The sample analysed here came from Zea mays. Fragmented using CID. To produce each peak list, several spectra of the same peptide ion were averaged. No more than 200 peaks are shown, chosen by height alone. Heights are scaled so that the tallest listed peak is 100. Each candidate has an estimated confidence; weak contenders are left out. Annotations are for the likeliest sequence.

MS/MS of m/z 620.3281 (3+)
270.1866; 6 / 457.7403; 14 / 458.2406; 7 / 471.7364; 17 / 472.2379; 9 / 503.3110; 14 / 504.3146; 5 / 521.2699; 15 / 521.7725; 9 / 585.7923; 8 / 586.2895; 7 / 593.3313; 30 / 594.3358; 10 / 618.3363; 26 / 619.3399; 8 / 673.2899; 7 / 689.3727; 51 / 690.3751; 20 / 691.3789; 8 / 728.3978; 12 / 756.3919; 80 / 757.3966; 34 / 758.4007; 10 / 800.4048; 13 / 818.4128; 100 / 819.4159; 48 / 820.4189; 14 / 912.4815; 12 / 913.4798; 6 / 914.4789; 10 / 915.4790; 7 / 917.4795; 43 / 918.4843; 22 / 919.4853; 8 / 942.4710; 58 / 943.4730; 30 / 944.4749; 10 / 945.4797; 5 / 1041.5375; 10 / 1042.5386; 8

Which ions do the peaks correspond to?
503.3110 y5 | 618.3363 y6 +D | 689.3727 y7 +A | 818.4128 y8 +E | 917.4795 y9 +V | 270.1866 b2 +LR | 593.3313 b5 +PPE | 756.3919 b6 +Y | 942.4710 b7 +W | 471.7364 b7++ | 1041.5375 b8 +V | 521.2699 b8++ | 585.7923 b9++ +E | 800.4048 y8-H2O | 728.3978 a6 | 914.4789 a7 | 673.2899 internal-PPEYW | 472.2379 b7++ iso1 | 504.3146 y5 iso1 | 521.7725 b8++ iso1 | 586.2895 b9++ iso1 | 594.3358 b5 iso1 | 619.3399 y6 iso1 | 690.3751 y7 iso1 | 691.3789 y7 iso2 | 757.3966 b6 iso1 | 758.4007 b6 iso2 | 819.4159 y8 iso1 | 820.4189 y8 iso2 | 915.4790 a7 iso1 | 918.4843 y9 iso1 | 919.4853 y9 iso2 | 943.4730 b7 iso1 | 944.4749 b7 iso2 | 945.4797 b7 iso3 | 1042.5386 b8 iso1

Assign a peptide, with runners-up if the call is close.
LRPPEYWVEADGSIVK
How sure: near certain

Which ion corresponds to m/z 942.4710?
At m/z 942.4710: b7, corresponding to the first 7 residues (LRPPEYW), charge 1+.

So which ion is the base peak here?
Identity of m/z 818.4128: y8 - the last 8 residues (EADGSIVK), charge 1+.